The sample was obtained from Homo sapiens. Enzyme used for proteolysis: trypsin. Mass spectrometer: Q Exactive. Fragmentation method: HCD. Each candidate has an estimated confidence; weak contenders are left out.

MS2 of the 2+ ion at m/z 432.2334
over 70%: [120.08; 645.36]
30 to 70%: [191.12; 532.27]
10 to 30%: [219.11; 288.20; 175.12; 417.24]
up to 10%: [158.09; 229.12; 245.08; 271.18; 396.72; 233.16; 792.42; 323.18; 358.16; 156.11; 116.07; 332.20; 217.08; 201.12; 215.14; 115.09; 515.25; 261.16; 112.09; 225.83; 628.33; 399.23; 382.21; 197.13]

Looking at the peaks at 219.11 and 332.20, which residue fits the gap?
Observed 113.09, residue mass 113.08, matched to leucine or isoleucine (L/I).

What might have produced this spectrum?
AFLDELR (99%)

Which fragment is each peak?
175.12: y(1)
288.20: y(2)
417.24: y(3)
532.27: y(4)
645.36: y(5)
323.18: y(5)++
792.42: y(6)
396.72: y(6)++
219.11: b(2)
332.20: b(3)
158.09: y(1)-NH3
271.18: y(2)-NH3
399.23: y(3)-H2O
515.25: y(4)-NH3
628.33: y(5)-NH3
191.12: a(2)
201.12: internal LD-CO
217.08: internal DE-CO
229.12: internal LD
233.16: internal FL-CO
245.08: internal DE
261.16: internal FL
358.16: internal LDE
112.09: imm R-NH3
120.08: imm F

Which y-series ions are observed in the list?
y1, y2, y3, y4, y5 and y6.

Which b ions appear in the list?
b2 and b3.